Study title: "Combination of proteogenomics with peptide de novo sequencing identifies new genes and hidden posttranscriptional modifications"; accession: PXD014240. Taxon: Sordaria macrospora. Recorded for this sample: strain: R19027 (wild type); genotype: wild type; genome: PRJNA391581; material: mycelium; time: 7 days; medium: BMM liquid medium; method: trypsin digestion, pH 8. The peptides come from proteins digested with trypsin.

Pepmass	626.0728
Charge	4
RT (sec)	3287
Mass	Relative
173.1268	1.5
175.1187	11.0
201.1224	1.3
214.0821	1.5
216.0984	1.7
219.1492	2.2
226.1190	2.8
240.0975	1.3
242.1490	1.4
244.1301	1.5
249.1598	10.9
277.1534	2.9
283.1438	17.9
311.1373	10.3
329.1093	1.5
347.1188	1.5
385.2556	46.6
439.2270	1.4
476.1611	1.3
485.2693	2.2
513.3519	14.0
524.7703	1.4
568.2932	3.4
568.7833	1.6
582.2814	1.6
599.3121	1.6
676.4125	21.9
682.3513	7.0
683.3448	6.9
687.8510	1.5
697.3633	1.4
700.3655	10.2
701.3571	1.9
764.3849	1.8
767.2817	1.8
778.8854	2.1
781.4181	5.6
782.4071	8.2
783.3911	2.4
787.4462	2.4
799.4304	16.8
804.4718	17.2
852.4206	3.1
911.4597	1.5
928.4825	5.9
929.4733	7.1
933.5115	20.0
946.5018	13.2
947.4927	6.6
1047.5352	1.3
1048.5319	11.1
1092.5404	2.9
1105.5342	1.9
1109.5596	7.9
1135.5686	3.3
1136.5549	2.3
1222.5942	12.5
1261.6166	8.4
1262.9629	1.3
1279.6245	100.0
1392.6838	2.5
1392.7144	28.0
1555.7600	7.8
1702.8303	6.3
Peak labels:
y1 +R	175.12
y3 +PI	385.26
y4 +K	513.35
y5 +Y	676.41
y6 +Q	804.47
y7 +E	933.51
y8 +D	1048.53
y8++	524.77
y9 +S	1135.57
y9++	568.29
y10 +S	1222.59
y11 +G	1279.62
y12 +L	1392.71
y13 +Y	1555.76
y14 +F	1702.83
b2 +DK	244.13
b4 +LQ	485.27
b5 +N	599.31
b6 +T	700.37
b7 +V	799.43
b8 +F	946.50
b9 +Y	1109.56
y6-NH3	787.45
y11-H2O	1261.62
y12-H2O++	687.85
b2-H2O	226.12
b5-NH3	582.28
b6-H2O	682.35
b6-NH3	683.34
b7-H2O	781.42
b7-NH3	782.41
b8-H2O	928.48
b8-NH3	929.47
b9-NH3	1092.54
int. TV-CO	173.13
int. TV	201.12
int. NT	216.10
int. LQ	242.15
int. YL-CO	249.16
int. YL	277.15
int. FY-CO	283.14
int. FY	311.14
int. GSSD	347.12
ID: DKLQNTVFYLGSSDEQYKPIR [confident]
Modifications: none
Elemental formula: C112H173N29O36
Monoisotopic mass: 2500.2598 Da
Protein's organism: Sordaria macrospora
Observed mass: 2500.262 Da